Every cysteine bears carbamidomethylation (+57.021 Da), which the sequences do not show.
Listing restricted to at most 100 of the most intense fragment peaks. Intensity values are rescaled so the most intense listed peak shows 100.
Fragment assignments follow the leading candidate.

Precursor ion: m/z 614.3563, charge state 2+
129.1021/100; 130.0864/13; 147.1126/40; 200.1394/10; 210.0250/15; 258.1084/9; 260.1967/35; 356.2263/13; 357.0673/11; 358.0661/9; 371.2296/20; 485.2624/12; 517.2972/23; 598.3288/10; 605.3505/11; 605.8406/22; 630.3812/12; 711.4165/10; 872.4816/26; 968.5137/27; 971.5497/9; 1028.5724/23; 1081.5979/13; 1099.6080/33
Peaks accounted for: no ion series assigned
Peptide call: unidentified

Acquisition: The proteins had been digested by trypsin. Measured on Orbitrap Astral.